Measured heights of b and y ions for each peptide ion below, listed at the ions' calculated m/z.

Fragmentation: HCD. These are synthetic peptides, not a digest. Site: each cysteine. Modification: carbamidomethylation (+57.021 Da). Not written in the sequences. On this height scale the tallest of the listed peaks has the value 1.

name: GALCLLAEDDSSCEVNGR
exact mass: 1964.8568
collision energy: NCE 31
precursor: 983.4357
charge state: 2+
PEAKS
1338.5227 / 1.00 (y12)
1267.4856 / 0.60 (y11)
1451.6067 / 0.47 (y13)
1138.4430 / 0.44 (y10)
515.2646 / 0.37 (b5)
402.1806 / 0.35 (b4)
908.3890 / 0.35 (y8)
346.1833 / 0.25 (y3)
1023.4160 / 0.25 (y9)
242.1499 / 0.19 (b3)
1564.6908 / 0.15 (y14)
445.2518 / 0.14 (y4)
232.1404 / 0.13 (y2)
628.3487 / 0.13 (b6)
821.3571 / 0.13 (y7)
574.2944 / 0.09 (y5)
734.3250 / 0.08 (y6)
175.1190 / 0.07 (y1)
699.3858 / 0.07 (b7)
1724.7214 / 0.03 (y15)
828.4284 / 0.02 (b8)
943.4553 / 0.01 (b9)
END

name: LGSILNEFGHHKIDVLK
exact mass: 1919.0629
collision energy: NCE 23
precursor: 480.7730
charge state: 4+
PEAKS
603.0002 / 1.00 (y16^3)
597.3431 / 0.72 (y10^2)
718.8859 / 0.51 (y12^2)
583.9930 / 0.48 (y15^3)
775.4279 / 0.45 (y13^2)
523.8089 / 0.25 (y9^2)
661.8644 / 0.25 (y11^2)
517.2877 / 0.22 (y13^3)
171.1128 / 0.16 (b2)
554.9824 / 0.16 (y14^3)
371.2289 / 0.13 (b4)
479.5930 / 0.12 (y12^3)
258.1448 / 0.10 (b3)
598.3559 / 0.09 (b6)
398.5645 / 0.07 (y10^3)
147.1128 / 0.06 (y1)
359.2653 / 0.04 (y3)
426.7687 / 0.04 (y7^2)
484.3130 / 0.04 (b5)
495.2982 / 0.04 (y8^2)
591.9930 / 0.04 (b16^3)
831.9699 / 0.04 (y14^2)
441.5787 / 0.03 (y11^3)
521.2756 / 0.03 (b14^3)
587.3763 / 0.03 (y5)
727.3985 / 0.03 (b7)
781.4097 / 0.03 (b14^2)
830.9439 / 0.03 (b15^2)
260.1969 / 0.01 (y2)
474.2922 / 0.01 (y4)
852.5302 / 0.01 (y7)
END

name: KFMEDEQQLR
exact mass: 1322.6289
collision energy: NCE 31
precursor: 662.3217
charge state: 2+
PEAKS
1048.4728 / 1.00 (y8)
1195.5413 / 0.73 (y9)
917.4323 / 0.40 (y7)
788.3897 / 0.27 (y6)
673.3628 / 0.24 (y5)
175.1190 / 0.16 (y1)
276.1707 / 0.11 (b2)
544.3202 / 0.09 (y4)
407.2112 / 0.04 (b3)
416.2616 / 0.04 (y3)
651.2807 / 0.04 (b5)
END

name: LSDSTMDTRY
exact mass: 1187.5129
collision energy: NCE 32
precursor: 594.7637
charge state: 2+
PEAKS
439.2299 / 1.00 (y3)
988.4041 / 0.76 (y8)
1075.4360 / 0.73 (y9)
873.3771 / 0.58 (y7)
685.2974 / 0.42 (y5)
786.3451 / 0.38 (y6)
201.1234 / 0.29 (b2)
554.2569 / 0.29 (y4)
316.1503 / 0.10 (b3)
182.0812 / 0.06 (y1)
338.1823 / 0.04 (y2)
403.1823 / 0.04 (b4)
504.2300 / 0.02 (b5)
393.6762 / 0.01 (y6^2)
1007.4462 / 0.01 (b9)
END

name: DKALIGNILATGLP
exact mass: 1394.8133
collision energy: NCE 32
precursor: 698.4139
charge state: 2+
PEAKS
116.0706 / 1.00 (y1)
1167.6732 / 0.23 (b12)
825.4828 / 0.15 (b8)
541.3344 / 0.09 (b5)
229.1547 / 0.07 (y2)
938.5670 / 0.07 (b9)
1280.7573 / 0.07 (b13)
712.3988 / 0.06 (b7)
413.2451 / 0.05 (b8^2)
428.2504 / 0.05 (b4)
1009.6041 / 0.05 (b10)
598.3559 / 0.04 (b6)
244.1292 / 0.03 (b2)
469.7871 / 0.03 (b9^2)
584.3402 / 0.03 (b12^2)
315.1663 / 0.02 (b3)
505.3057 / 0.02 (b10^2)
1110.6517 / 0.02 (b11)
555.8295 / 0.01 (b11^2)
END